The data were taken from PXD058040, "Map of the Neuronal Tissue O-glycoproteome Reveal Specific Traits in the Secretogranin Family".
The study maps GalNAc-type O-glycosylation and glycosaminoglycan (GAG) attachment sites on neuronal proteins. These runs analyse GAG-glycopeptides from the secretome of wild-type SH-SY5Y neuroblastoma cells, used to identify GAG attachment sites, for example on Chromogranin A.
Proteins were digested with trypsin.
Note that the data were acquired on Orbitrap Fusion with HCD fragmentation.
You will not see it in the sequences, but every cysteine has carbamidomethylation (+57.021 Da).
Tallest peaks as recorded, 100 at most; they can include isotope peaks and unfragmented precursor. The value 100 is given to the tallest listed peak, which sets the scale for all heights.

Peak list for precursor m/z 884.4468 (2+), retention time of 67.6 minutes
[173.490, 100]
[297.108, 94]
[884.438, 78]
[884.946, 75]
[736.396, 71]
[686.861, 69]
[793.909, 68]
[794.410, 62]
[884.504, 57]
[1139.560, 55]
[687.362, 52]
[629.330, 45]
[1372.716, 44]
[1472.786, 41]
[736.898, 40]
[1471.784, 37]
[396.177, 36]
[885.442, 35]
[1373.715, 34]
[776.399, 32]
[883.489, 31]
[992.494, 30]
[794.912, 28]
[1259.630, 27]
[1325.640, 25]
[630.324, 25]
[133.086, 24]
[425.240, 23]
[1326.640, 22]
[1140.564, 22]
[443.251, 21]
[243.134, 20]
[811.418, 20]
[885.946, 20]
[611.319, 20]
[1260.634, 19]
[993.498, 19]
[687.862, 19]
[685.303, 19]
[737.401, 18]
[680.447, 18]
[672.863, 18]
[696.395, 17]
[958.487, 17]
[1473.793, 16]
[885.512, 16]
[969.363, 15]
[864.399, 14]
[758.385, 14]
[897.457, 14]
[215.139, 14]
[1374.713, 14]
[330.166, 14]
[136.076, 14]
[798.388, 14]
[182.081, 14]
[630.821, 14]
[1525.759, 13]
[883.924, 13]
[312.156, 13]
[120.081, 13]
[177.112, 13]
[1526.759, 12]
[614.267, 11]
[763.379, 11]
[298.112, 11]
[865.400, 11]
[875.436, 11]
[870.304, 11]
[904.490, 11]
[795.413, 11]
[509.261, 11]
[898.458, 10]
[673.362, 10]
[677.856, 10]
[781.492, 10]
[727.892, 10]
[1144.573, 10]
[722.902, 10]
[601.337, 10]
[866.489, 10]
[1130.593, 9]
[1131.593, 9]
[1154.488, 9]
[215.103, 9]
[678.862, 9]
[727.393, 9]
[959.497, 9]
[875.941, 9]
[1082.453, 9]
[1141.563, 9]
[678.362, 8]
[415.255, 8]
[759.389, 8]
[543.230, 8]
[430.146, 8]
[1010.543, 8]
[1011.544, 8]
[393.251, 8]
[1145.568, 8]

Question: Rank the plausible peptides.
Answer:
1) EISLWFKPEELVDY (confidence 0.99)

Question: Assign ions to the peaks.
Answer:
120.081 imm F
136.076 imm Y
182.081 y1+
215.103 internal-VD
215.139 a2+
243.134 b2+
297.108 y2+
298.112 y2+ isotope
312.156 b3-H2O+
330.166 b3+
396.177 y3+
415.255 a4+
425.240 b4-H2O+
443.251 b4+
509.261 y4+
601.337 a5+
611.319 b5-H2O+
629.330 b5+
630.324 b10++
630.821 b10++ isotope
677.856 b11-H2O++
678.362 b11-H2O++ isotope
678.862 b11-H2O++ 2nd isotope
686.861 b11++
687.362 b11++ isotope
687.862 b11++ 2nd isotope
727.393 b12-H2O++
727.892 b12-H2O++ isotope
736.396 b12++
736.898 b12++ isotope
737.401 b12++ 2nd isotope
758.385 b6-H2O+
759.389 b6-H2O+ isotope
763.379 y12++
776.399 b6+
793.909 b13++
794.410 b13++ isotope
794.912 b13++ 2nd isotope
795.413 b13++ 3rd isotope
811.418 y13-NH3++
864.399 y7+
865.400 y7+ isotope
875.436 prec-H2O++
875.941 prec-H2O++ isotope
904.490 b7+
992.494 y8+
993.498 y8+ isotope
1130.593 b9+
1131.593 b9+ isotope
1139.560 y9+
1140.564 y9+ isotope
1141.563 y9+ 2nd isotope
1259.630 b10+
1260.634 b10+ isotope
1325.640 y10+
1326.640 y10+ isotope
1372.716 b11+
1373.715 b11+ isotope
1374.713 b11+ 2nd isotope
1471.784 b12+
1472.786 b12+ isotope
1473.793 b12+ 2nd isotope
1525.759 y12+
1526.759 y12+ isotope